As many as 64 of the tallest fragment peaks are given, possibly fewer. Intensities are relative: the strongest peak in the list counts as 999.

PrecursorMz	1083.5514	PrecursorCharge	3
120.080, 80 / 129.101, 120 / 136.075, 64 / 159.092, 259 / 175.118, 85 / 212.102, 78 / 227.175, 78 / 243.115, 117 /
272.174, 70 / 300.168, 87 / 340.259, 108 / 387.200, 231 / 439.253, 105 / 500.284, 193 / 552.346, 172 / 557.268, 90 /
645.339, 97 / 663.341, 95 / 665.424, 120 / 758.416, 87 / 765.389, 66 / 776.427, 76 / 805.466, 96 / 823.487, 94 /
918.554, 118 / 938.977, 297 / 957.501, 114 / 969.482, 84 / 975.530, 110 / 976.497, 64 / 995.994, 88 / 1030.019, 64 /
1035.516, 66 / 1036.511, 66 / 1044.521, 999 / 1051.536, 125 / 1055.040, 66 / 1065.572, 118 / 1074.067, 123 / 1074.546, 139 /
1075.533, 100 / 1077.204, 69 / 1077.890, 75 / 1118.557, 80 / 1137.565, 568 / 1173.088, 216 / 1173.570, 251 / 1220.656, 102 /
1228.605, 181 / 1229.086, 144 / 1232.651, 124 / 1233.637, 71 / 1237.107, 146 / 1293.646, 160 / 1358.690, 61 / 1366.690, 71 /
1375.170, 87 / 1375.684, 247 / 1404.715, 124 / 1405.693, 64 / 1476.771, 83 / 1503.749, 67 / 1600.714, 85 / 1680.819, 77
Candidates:
1. TVWLYLQAWPNPVFEGDALTLRC(+57.02)QGWK (90%)
Modified residues: carbamidomethylation on C23
Monoisotopic mass: 3247.6277 Da
Intensity explained: 59%
Bond coverage: 12 of 26
Measured neutral mass: 3247.632 Da
Order not fixed by the main ion series: T1-W3, P12-V13, F14-E15, G16-D17, A18-K27
Interpreted peaks: 120.080 Imm-F, 129.101 y1-H2O, 136.075 Imm-Y, 159.092 Imm-W, 212.102 internal-PN, 272.174 internal-WL-CO, 300.168 internal-WL, 387.200 b3, 500.284 b4, 645.339 b5-H2O, 663.341 b5, 758.416 b6-H2O, 776.427 b6, 938.977 y16²⁺, 957.501 b8-H2O, 975.530 b8, 995.994 y17²⁺, 1035.516 y18-H2O²⁺, 1044.521 y18²⁺, 1077.890 p-NH3³⁺, 1137.565 y19²⁺, 1173.088 y20²⁺, 1228.605 y21-NH3²⁺, 1232.651 y10, 1237.107 y21²⁺, 1293.646 y22²⁺, 1366.690 y23-NH3²⁺, 1375.170 y23²⁺, 1404.715 y12, 1680.819 y14

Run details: Conditions of this sample: run type: standard. Tandem mass spectra were obtained by HCD. Origin: chemical peptide synthesis.